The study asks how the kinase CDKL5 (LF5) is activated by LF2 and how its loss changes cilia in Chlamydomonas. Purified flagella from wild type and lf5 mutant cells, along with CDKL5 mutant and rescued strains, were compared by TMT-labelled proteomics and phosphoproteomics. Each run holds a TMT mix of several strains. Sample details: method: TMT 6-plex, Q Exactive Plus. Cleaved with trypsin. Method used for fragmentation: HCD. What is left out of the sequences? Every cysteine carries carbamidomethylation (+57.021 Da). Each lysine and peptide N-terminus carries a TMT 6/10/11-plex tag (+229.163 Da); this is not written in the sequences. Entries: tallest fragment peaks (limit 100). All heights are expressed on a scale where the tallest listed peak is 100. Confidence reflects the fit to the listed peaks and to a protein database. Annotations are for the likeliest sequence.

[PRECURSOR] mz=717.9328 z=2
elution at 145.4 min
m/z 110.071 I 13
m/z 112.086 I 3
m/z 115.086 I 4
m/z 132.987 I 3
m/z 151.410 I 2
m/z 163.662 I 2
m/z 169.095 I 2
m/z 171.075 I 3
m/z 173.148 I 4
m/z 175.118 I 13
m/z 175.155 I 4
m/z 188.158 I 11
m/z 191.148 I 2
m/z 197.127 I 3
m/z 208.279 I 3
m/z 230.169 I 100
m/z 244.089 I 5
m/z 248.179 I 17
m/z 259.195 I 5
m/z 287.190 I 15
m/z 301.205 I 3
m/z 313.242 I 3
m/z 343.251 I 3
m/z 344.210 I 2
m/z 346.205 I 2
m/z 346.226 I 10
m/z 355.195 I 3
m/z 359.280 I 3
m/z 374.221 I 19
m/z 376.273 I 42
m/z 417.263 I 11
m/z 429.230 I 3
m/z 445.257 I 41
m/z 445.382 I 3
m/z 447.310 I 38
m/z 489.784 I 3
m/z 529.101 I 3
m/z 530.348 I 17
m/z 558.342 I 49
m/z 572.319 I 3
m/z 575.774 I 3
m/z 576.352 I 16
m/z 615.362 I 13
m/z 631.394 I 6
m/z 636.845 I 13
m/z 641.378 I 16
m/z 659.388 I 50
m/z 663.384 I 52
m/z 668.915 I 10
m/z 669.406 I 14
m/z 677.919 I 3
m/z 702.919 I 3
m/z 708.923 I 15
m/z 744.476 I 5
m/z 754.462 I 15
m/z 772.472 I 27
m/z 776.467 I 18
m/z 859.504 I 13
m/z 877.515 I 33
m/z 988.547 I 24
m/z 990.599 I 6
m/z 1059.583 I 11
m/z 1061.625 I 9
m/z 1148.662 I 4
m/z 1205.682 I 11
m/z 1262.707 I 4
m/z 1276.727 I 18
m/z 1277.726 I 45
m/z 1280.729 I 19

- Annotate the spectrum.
  y1 = 376.273, y2 = 447.310, y3 = 576.352, y4 = 663.384, y5 = 776.467, y6 = 877.515, y7 = 990.599, y8 = 1061.625, y9 = 1148.662, b1 = 287.190, b2 = 374.221, b3 = 445.257, b4 = 558.342, b5 = 659.388, b6 = 772.472, b7 = 859.504, b8 = 988.547, b9 = 1059.583, b5-H2O = 641.378, b6-H2O = 754.462, a1 = 259.195, a2 = 346.226, a3 = 417.263, a4 = 530.348, a5 = 631.394, a6 = 744.476, p-H2O^2 = 708.923, intact tag = 230.169

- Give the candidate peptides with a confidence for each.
  GSALTISEAK [almost certain, 99%]

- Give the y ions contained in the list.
  y1, y2, y3, y4, y5, y6, y7, y8 and y9.

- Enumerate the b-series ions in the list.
  b1, b2, b3, b4, b5, b6, b7, b8 and b9.

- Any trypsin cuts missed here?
  No missed sites.

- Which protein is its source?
  Uncharacterized protein (CHLRE_09g392867v5, A0A2K3DCH9), residues 718 to 727; it is shared, with other genes numbering 1.